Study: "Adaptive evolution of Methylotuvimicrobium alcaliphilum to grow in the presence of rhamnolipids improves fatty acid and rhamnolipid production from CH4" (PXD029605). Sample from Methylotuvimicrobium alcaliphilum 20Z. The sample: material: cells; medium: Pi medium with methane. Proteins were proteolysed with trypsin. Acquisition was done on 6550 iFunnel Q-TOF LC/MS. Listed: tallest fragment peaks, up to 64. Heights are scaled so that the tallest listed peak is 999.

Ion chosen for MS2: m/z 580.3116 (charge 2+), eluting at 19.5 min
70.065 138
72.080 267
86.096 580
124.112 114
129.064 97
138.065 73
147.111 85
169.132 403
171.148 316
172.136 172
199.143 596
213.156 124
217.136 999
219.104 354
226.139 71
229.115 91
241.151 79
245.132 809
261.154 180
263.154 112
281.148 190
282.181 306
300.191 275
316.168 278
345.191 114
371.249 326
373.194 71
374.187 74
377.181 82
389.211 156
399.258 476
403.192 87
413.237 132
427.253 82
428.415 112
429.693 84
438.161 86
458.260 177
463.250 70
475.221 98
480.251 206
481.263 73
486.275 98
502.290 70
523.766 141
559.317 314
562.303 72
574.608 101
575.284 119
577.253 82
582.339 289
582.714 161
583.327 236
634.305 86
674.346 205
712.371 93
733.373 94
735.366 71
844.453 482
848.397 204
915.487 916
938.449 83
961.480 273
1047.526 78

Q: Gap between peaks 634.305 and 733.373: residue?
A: They sit 99.068 apart, and that matches valine (V) (residue mass 99.068).

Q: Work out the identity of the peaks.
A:
147.111 y1
634.305 y6
733.373 y7
848.397 y8
961.480 y9
199.143 b2
427.253 b4
171.148 a2
399.258 a4
72.080 imm. V
86.096 imm. L/I

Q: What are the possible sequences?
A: VVLDVVDTDGK, 99%

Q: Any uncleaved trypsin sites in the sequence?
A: No.

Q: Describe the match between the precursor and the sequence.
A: The deviation from the calculated m/z of 580.3139 is -3.9 ppm.